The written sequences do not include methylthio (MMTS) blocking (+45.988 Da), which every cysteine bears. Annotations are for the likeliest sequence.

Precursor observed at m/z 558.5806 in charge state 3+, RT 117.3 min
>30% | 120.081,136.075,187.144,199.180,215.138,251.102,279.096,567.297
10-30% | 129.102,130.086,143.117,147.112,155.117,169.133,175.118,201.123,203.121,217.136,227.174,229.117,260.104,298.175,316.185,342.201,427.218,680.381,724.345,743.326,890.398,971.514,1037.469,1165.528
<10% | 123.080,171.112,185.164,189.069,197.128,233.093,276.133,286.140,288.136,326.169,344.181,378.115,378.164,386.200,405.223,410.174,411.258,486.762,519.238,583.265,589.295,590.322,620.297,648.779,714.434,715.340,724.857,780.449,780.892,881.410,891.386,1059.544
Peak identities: y_1 +K 147.112, y_4 +DQE 519.238, y_6 +SH 743.326, y_7 +F 890.398, y_8 +F 1037.469, y_10 +GA 1165.528, y_10^2 583.265, y_11^2 +M 648.779, b_2 +DY 279.096, b_3 +V 378.164, y_1-18 129.102, y_1-17 130.086, y_3-18 386.200, a_2 251.102, int(MGA) 260.104, int(GAF) 276.133, int(VMG) 288.136, Imm-F 120.081, Imm-Y 136.075
Rank 1: DYVMGAFFSHDQEK
Confidence in the match: 99%
Chemical formula: C75H104N18O24S; Theoretical neutral mass: 1672.7192 Da; Matched intensity: 41%; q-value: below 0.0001; Protein match: Periodic tryptophan protein 2 (PWP2, P25635); Order not fixed by the main ion series: D1-Y2, G5-A6, S9-H10, D11-E13

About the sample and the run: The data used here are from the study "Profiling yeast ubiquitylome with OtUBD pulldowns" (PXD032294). This sample is of Saccharomyces cerevisiae origin. Recorded for this sample: material: whole cell lysate, affinity pulldown eluate; medium: YPD; time: mid-exponential phase. The proteins had been digested by trypsin. The measurements were made on Q Exactive.